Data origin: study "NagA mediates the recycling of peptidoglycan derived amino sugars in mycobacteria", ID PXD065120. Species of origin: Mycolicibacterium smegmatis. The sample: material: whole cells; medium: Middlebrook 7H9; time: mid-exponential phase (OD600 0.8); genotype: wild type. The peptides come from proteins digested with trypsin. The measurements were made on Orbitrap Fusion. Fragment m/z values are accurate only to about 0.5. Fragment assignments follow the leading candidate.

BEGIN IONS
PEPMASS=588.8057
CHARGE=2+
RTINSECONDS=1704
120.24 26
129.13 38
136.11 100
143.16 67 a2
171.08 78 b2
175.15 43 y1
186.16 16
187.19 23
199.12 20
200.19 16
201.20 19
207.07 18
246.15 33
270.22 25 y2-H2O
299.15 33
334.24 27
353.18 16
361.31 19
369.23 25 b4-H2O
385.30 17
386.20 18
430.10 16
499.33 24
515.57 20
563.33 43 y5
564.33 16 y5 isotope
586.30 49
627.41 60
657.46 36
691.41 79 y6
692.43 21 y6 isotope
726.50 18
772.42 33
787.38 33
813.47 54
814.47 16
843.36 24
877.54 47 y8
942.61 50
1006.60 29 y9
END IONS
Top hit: VAESVQAM(ox)GLR
Confidence: firm, 99%
Theoretical neutral mass: 1175.5969 Da
Mass error: -0.0 ppm
Protein: Lipoyl synthase (lipA, A0R075)
Location: 106-116
Species: Mycolicibacterium smegmatis